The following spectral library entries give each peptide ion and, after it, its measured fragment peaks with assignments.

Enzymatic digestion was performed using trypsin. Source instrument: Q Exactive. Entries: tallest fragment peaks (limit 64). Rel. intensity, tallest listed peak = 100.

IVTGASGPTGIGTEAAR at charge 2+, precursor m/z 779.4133
120.081 7
129.102 100
130.087 7
136.076 11
141.102 5
147.113 8
155.081 5
159.076 18
169.096 6
171.113 9
173.092 6
173.128 5
175.119 19 y1
183.112 5
185.092 10
185.165 36 a2
186.123 11
187.072 7
187.108 12
199.071 5
199.108 7
200.139 6
201.123 11
212.103 6 internal TGA-H2O
212.139 5
213.086 7
213.160 21 b2
216.098 8 internal GAS
218.541 5
226.119 9
228.170 7
229.117 8
230.113 17 internal TGA
230.149 6
231.096 5
233.113 12
240.099 5
240.134 8
244.094 6
256.129 5 internal GPT
286.142 5
299.137 5
301.113 6
312.155 5
317.192 8 y3
329.182 9 internal VTGA
343.199 7
415.189 6
486.763 5 y10++
604.304 32 y6
717.390 11 y7
774.411 20 y8
775.405 8
837.427 5
875.463 6 y9
972.511 32 y10
1029.532 34 y11
1083.527 6
1100.492 8
1116.565 37 y12
1147.522 7
1187.604 6 y13
1244.625 13 y14
1345.662 22 y15
Confidence: 99%

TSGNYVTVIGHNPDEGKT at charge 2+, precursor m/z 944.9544
129.102 100
136.076 34 imm(Y)
156.077 18
161.092 13 a2
175.119 15
186.124 33 internal GK
189.087 32 b2
201.124 16 internal VT
213.087 13 internal PD
218.514 12
228.098 19 b3-H2O
248.161 12 y2
250.118 10 internal NY-CO
252.109 18 internal HN
259.104 20 internal SGN
272.124 16
272.172 74
278.113 12 internal NY
305.181 17 y3
309.130 25 internal GHN
315.129 21
335.135 24 internal GNY
342.133 22
343.124 14 b4-NH3
360.152 39 b4
416.218 13 y4-H2O
422.155 11
422.221 20
434.225 20 y4
456.169 11 internal NPDE
460.178 13
476.209 14
478.191 21
488.177 24
495.220 18 a5
505.203 24 b5-H2O
506.187 21 b5-NH3
521.282 12
523.214 38 b5
527.245 44 internal PDEGK
577.256 21
587.242 16
604.266 12 b6-H2O
605.254 14 b6-NH3
622.339 40
634.297 11
641.289 15
646.304 85 y6
650.254 13
688.298 13
705.320 13 b7-H2O
721.400 17
760.347 39 y7
763.333 14
834.418 12
835.369 23
897.403 15 y8
948.453 13
954.425 47 y9
1067.513 33 y10
1148.566 12 y11-H2O
1166.584 16 y11
1267.626 45 y12
1366.692 16 y13
Confidence: 99%

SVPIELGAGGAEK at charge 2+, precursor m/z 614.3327
120.081 19
129.102 53 y1-H2O
130.086 9 y1-NH3
136.076 12
143.118 19
147.113 13 y1
155.081 5
156.076 4
159.076 5
159.113 46 a2
169.098 4 b2-H2O
169.133 11
171.113 7
173.092 4
173.128 6
175.119 5
183.114 4
183.149 100
185.092 5
187.071 4
187.108 12 b2
197.128 5
199.180 4
201.088 4
201.123 7
211.144 38
213.087 6
215.139 7
217.137 5
226.118 10
235.119 5
237.122 6
240.134 9
242.113 6
243.135 5
258.109 4 internal GAE
258.145 9 y2-H2O
275.171 5
276.157 6 y2
313.150 4
314.147 5
340.187 34 internal PIE
347.192 5 y3
372.225 14
404.214 9 y4
443.190 4
453.273 5 internal PIEL
461.236 21 y5
467.225 7
491.246 7
521.284 5 y11++
532.273 10 y6
538.260 5
556.270 4
589.294 48 y7
611.357 7
612.354 7
654.309 6
702.378 33 y8
801.382 4
813.410 15 y9-H2O
831.420 56 y9
944.505 17 y10
1041.556 11 y11
Confidence: 99%

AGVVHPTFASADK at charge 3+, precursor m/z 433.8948
101.071 2 a2
102.055 2
110.072 13 imm(H)
113.060 2
120.081 8 imm(F)
129.066 2 b2
129.102 6 y1-H2O
130.086 3 y1-NH3
136.075 1
147.113 6 y1
157.097 1
166.061 2
173.129 2
209.139 1
210.950 2
215.139 1
220.109 2
231.113 7
235.119 2
237.135 4
260.196 1
262.139 2 y2
333.177 1 y3
334.728 3
336.203 1 internal VVH
346.175 1 internal PTF
347.228 1
365.229 2
371.101 2
376.175 2
382.654 1
390.136 1
390.652 3
393.225 2 internal GVVH
399.142 1
411.659 3
418.711 1 y8++
420.208 3 y4
440.724 5
443.747 1
445.120 5
447.117 1
462.254 2
470.266 1
471.908 12
478.234 1 y9-H2O++
487.241 2 y9++
491.247 2 y5
519.138 3
536.162 2
550.770 4
559.795 2
573.288 2
579.841 3
591.299 2
636.316 100
643.307 1
652.814 1
658.830 1
707.359 13
739.361 1 y7
818.402 1 y8-H2O
836.413 9 y8
1271.644 2
Confidence: 99%

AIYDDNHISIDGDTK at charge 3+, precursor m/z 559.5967
120.081 41
129.102 100 y1-H2O
130.086 18 y1-NH3
136.076 51 imm(Y)
141.066 13
143.118 14
147.113 23 y1
155.081 8
156.077 21
157.133 95 a2
159.077 8
169.097 12
171.077 9
173.092 32 y3-H2O++
173.128 23
175.119 33
183.112 17
183.150 8
185.128 20 b2
185.165 11
187.108 18
189.087 12
197.129 8
201.123 32
212.103 8
215.102 12
215.139 9
217.082 11
225.099 12
226.119 8
227.113 7
229.118 13
230.150 12 y2-H2O
240.134 10
246.157 7
248.160 48 y2
251.150 8
252.109 9
256.090 12
302.098 11
304.161 52
330.129 15
338.183 11 internal HIS
420.210 16 y4
439.231 8
482.158 8
532.275 8
535.236 10 y5
583.283 8
602.367 15
603.308 25
617.232 17
635.355 9
645.223 16
716.396 18
717.391 22
735.350 24 y7
758.307 9
787.436 10
818.437 22
848.436 11 y8
902.458 14
931.523 9
1017.484 10
Confidence: 99%